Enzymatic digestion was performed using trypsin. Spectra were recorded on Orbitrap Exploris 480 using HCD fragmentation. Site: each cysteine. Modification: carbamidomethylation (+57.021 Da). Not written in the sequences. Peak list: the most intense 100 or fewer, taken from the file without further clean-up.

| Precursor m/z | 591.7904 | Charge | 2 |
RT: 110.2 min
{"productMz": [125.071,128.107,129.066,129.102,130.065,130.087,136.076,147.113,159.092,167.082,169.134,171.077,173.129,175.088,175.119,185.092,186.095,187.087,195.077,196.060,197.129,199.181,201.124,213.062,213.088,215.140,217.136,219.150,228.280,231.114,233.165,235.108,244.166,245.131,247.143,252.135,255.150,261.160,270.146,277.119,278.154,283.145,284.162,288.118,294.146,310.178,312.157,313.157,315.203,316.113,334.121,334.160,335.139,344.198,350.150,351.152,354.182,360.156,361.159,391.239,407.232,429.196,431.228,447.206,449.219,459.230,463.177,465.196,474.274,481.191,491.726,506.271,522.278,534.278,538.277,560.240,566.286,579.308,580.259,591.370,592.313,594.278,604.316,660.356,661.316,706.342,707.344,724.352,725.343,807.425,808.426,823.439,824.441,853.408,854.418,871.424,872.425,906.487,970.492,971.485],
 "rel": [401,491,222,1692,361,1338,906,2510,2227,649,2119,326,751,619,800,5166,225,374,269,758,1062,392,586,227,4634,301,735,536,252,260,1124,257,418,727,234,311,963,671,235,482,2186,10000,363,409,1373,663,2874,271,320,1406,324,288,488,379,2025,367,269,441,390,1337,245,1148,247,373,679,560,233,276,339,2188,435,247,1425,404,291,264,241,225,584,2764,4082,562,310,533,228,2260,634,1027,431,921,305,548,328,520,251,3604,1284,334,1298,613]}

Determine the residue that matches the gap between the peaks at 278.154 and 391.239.
The spacing comes out at 113.085. That corresponds to leucine or isoleucine (L/I), residue mass 113.084.

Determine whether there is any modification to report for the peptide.
Yes. Present: oxidation on M6.

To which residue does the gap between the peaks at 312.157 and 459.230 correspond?
The match is phenylalanine (F): gap 147.073, residue mass 147.068.

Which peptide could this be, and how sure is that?
DPVFWM[+15.9949]IMK
Confidence in the match: almost certain, 98%

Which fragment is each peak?
* 129.102 = y1-H2O
* 130.087 = y1-NH3
* 147.113 = y1
* 159.092 = imm. W
* 185.092 = a2
* 186.095 = a2+i
* 195.077 = b2-H2O
* 213.088 = b2
* 278.154 = y2
* 284.162 = a3
* 294.146 = b3-H2O
* 312.157 = b3
* 313.157 = b3+i
* 344.198 = int. PVF
* 391.239 = y3
* 431.228 = a4
* 447.206 = int. WM[+15.9949]I
* 459.230 = b4
* 474.274 = y4-CH4SO
* 481.191 = int. FWM[+15.9949]
* 534.278 = y8(2+)
* 538.277 = y4
* 580.259 = int. VFWM[+15.9949]
* 594.278 = int. FWM[+15.9949]I
* 660.356 = y5-CH4SO
* 724.352 = y5
* 807.425 = y6-CH4SO
* 808.426 = y6-CH4SO+i
* 871.424 = y6
* 872.425 = y6+i
* 970.492 = y7

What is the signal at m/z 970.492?
The signal at m/z 970.492 is annotated y7: the last 7 residues (VFWMIMK), charge 1+.

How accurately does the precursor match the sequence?
Taking 591.7879 as the calculated m/z, the error equals +4.2 ppm.

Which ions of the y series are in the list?
y1, y2, y3, y4, y5, y6, y7 and y8.